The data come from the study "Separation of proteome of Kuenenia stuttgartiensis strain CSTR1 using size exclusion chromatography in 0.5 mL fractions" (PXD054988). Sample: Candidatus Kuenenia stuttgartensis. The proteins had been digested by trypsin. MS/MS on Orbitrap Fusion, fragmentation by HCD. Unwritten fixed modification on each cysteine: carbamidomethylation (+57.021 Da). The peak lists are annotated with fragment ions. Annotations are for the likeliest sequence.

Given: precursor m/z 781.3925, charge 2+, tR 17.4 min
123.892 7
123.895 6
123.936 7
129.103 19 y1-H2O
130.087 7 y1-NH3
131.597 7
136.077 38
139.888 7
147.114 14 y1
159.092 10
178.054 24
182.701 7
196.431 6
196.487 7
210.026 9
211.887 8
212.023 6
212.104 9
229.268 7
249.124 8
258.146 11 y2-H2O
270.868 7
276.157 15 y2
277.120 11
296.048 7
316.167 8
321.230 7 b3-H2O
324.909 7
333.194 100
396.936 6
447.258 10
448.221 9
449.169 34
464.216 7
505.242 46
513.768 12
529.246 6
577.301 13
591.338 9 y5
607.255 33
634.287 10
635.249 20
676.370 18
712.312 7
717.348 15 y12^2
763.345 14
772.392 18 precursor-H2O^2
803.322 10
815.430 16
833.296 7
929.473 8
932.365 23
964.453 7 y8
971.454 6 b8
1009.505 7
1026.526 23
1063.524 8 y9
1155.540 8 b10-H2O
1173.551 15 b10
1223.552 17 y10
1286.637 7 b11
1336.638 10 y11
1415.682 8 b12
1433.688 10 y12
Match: KPICVEEDTTIEK
Estimated probability: 99%
Modified residues: only the fixed ones
Molecular formula: C66H112N16O25S
Explained intensity: 24%
Bond coverage: 9 of 12
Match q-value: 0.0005
Species: Kuenenia stuttgartiensis
Residues the ladder does not order: E6-D8